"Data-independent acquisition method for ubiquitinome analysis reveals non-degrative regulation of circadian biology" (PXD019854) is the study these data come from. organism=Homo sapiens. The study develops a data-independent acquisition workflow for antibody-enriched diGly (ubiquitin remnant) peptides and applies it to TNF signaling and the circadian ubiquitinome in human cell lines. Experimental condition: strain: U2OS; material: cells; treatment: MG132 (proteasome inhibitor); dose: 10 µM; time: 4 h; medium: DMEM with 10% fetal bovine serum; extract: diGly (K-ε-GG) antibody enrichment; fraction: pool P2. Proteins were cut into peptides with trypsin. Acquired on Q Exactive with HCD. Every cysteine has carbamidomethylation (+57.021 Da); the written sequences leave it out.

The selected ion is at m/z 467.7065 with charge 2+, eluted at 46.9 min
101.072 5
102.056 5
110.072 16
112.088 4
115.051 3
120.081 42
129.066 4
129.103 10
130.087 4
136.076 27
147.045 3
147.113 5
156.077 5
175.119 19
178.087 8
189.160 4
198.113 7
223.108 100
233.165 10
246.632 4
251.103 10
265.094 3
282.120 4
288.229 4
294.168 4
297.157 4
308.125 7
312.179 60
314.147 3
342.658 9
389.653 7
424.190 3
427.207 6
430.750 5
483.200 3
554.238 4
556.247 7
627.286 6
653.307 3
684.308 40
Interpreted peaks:
175.119: y1 +R
312.179: y2 +H
427.207: y3 +D
556.247: y4 +E
627.286: y5 +A
314.147: y5++
684.308: y6 +G
342.658: y6++
424.190: y7++ +Y
251.103: b2 +SY
308.125: b3 +G
294.168: y2-H2O
223.108: a2
101.072: int(GA-CO)
129.066: int(GA)
102.056: Imm-E
110.072: Imm-H
112.088: Imm-R-NH3
136.076: Imm-Y
Best candidate: SYGAEDHR
Estimated probability: 0.99
PTMs: none
Chemical formula: C38H55N13O15
Backbone bonds with an ion: 7 of 7
Species: Homo sapiens
Measured neutral mass: 933.398 Da